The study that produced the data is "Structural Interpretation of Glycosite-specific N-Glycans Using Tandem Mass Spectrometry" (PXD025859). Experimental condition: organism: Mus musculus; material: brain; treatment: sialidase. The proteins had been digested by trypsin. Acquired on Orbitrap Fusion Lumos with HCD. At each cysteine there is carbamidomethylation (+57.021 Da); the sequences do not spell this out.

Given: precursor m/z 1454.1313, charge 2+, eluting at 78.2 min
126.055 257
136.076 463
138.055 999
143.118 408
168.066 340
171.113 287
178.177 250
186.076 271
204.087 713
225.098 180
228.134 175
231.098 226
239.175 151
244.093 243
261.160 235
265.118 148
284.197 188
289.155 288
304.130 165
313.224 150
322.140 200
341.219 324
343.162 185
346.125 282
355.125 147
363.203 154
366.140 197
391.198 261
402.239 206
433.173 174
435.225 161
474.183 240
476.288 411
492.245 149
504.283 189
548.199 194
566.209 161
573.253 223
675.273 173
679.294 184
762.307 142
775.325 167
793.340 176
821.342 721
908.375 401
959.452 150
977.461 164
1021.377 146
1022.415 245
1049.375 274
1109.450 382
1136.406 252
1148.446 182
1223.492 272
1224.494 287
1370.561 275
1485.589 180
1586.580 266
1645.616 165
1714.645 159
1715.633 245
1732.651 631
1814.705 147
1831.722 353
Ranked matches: {"GILGYTEDQVVSCDFNSNSHSSTFDAG": 0.99}
Theoretical neutral mass: 2906.2301 Da
Backbone bonds with an ion: 15 of 26
Measured neutral mass: 2906.248 Da
Order taken from the database: G1-I2, T6-Q9, H20-G27
Peaks accounted for: 136.076 immonium Y, 143.118 a2, 171.113 b2, 244.093 y3-H2O, 284.197 b3, 304.130 internal GYT-H2O, 313.224 a4, 322.140 internal GYT, 341.219 b4, 343.162 internal DQV, 346.125 internal TED, 435.225 internal LGYT, 474.183 internal TEDQ, 476.288 a5, 504.283 b5, 821.342 y8, 908.375 y9, 959.452 b9-H2O, 977.461 b9, 1022.415 y10, 1109.450 y11, 1223.492 y12, 1224.494 y12 13C, 1370.561 y13, 1485.589 y14, 1645.616 y15, 1714.645 y16-H2O, 1715.633 y16-NH3, 1732.651 y16, 1814.705 y17-NH3, 1831.722 y17